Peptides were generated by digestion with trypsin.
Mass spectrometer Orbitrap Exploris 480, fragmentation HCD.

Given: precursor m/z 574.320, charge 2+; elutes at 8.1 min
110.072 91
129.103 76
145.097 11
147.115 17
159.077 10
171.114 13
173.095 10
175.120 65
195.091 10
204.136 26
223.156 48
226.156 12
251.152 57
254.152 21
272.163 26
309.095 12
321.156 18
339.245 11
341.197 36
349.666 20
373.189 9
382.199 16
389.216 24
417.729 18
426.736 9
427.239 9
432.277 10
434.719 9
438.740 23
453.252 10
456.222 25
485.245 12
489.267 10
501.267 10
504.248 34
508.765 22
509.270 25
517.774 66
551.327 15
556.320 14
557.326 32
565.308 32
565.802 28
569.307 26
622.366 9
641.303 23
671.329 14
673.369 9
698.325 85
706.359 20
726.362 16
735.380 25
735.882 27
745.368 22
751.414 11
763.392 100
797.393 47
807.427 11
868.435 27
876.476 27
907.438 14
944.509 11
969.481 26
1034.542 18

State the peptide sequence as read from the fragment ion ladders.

The 2+ precursor at m/z 574.320 corresponds to a neutral mass of 1146.625 Da.

The y series goes from the C-terminus, and its starting value is water plus a proton (19.018):
y1 147.115: +128.097 = K
y2 204.136: +57.021 = G
y3 341.197: +137.061 = H
y4 456.222: +115.025 = D
y5 569.307: +113.085 = L/I
y6 706.359: +137.052 = H
y7 763.392: +57.033 = G
y8 876.476: +113.084 = L/I
y10 1034.542: +158.066 = maybe A + S, or G + T; order not shown
Mass difference, last y ion to MH+: 113.09 = L/I

Beginning at a proton (1.007), read the b ions from the N-terminus:
b2 171.114: +170.107 = maybe A + V, or G + L/I; order not shown
b3 272.163: +101.049 = T
b 944.509: +672.346 = a gap, not read here
From the final b ion to the whole peptide (MH+ minus water): 185.11 = maybe G + K; order not shown

b 171.114 plus y 1034.542 differs from the neutral mass plus two protons by 57.02 = G

The assignment is IGTIGHIDHGK, and calculation gives its mass as 1146.615 Da. Note that the steps do not separate L from I.

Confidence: 99%
Peak annotations: 147.115: y1, 204.136: y2, 341.197: y3, 456.222: y4, 569.307: y5, 706.359: y6, 763.392: y7, 382.199: y7(2+), 876.476: y8, 438.740: y8(2+), 489.267: y9(2+), 1034.542: y10, 517.774: y10(2+), 171.114: b2, 272.163: b3, 944.509: b9, 501.267: b10(2+), 129.103: y1-H2O, 745.368: y7-H2O, 373.189: y7-H2O(2+), 508.765: y10-H2O(2+), 509.270: y10-NH3(2+), 254.152: b3-H2O, 565.308: p-H2O(2+), 565.802: p-NH3(2+), 159.077: int(GT), 195.091: int(GH), 223.156: int(HI-CO), 251.152: int(HI), 110.072: Imm-H